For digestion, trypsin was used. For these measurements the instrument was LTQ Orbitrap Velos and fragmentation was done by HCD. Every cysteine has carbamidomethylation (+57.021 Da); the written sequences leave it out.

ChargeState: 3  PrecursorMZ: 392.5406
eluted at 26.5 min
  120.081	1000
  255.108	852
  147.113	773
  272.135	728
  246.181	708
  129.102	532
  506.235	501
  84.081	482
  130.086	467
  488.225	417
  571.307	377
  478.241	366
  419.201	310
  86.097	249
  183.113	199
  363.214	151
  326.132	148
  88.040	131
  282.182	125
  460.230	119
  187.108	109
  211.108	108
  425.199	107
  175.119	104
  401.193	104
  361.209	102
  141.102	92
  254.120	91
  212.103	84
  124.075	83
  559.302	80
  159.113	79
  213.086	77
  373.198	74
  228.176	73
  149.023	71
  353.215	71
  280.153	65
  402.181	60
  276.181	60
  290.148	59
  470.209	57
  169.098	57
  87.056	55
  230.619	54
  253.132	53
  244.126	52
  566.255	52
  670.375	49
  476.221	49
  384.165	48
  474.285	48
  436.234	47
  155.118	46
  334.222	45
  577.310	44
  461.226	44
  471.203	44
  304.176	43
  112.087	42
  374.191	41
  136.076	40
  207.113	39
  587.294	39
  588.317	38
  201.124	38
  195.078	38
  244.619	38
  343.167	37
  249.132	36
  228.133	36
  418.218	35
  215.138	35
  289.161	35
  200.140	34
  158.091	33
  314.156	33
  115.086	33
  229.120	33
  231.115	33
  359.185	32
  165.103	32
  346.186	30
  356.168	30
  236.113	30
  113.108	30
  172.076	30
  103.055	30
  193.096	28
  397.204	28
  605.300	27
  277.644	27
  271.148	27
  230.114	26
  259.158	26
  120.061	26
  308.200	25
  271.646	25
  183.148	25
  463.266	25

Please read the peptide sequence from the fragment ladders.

Precursor m/z 392.5406, charge 3+, neutral mass 1174.600 Da.

y series, read from the C-terminus, starting from water plus a proton (19.018):
y1 147.113: +128.095 = K
y2 246.181: +99.068 = V
y3 361.209: +115.028 = D
y4 474.285: +113.076 = L/I
y5 571.307: +97.022 = N(-17.03)
y6 670.375: +99.068 = V
The gap from the last y ion to the whole peptide (MH+) is 505.23, which corresponds to a gap that this step does not resolve

b ladder as read from the N-terminus, with a proton (1.007) as the base:
b2 272.135: +271.128 = maybe D + R; order not shown
b3 419.201: +147.066 = F
b4 506.235: +87.034 = S
b5 605.300: +99.065 = V

The steps fix <gap 271.128>FSVN[Ammonia-loss]LDVK, where a mass stands for residues that they leave open. L = Leu or Ile.

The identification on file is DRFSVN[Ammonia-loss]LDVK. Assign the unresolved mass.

Gap 271.128 -> DR (271.128)
The peptide's calculated mass is 1174.598 Da.

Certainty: probable
Peaks accounted for:
  84.08 immonium K-17
  86.10 immonium L/I
  88.04 a1
  112.09 immonium R-17
  120.08 immonium F
  129.10 y1-18
  130.09 y1-17
  147.11 y1
  159.11 internal-SV-28
  169.10 internal-SV-18
  183.11 internal-N[Ammonia-loss]L-28
  187.11 internal-SV
  211.11 internal-N[Ammonia-loss]L
  244.62 b4-18^2+
  246.18 y2
  254.12 b2-18
  255.11 b2-17
  272.14 b2
  276.18 internal-RF-28
  277.64 y5-17^2+
  304.18 internal-RF
  326.13 internal-N[Ammonia-loss]LD
  361.21 y3
  397.20 internal-SVN[Ammonia-loss]L
  401.19 b3-18
  402.18 b3-17
  419.20 b3
  425.20 internal-VN[Ammonia-loss]LD
  474.29 y4
  478.24 a4
  488.23 b4-18
  506.24 b4
  571.31 y5
  577.31 a5
  587.29 b5-18
  605.30 b5
  670.38 y6